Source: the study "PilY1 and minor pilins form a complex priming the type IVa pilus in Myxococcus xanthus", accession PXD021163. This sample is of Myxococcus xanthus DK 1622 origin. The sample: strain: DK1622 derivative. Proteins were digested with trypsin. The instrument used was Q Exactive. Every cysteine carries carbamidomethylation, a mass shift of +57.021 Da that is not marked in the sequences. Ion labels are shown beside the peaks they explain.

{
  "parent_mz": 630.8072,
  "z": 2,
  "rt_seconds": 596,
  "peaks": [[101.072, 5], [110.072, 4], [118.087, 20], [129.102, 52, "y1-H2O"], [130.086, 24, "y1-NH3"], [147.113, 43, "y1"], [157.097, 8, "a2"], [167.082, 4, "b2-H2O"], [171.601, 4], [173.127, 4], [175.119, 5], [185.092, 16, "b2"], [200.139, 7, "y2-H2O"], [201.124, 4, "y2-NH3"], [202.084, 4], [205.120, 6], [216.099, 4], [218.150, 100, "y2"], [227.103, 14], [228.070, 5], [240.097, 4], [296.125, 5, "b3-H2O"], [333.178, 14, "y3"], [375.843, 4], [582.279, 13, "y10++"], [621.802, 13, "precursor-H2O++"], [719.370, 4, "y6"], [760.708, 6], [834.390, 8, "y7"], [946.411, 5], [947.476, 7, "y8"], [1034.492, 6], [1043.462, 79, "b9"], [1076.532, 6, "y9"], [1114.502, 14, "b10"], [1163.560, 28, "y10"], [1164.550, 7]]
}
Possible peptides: {"PSELDRTEDAK": "confident"}
Precursor mass error: +0.4 ppm | Explained intensity: 81% | Source protein: tRNA pseudouridine synthase D (truD, Q1D5D5) | Protein's organism: Myxococcus xanthus | Observed mass: 1259.600 Da | Residues the ladder does not order: R6-E8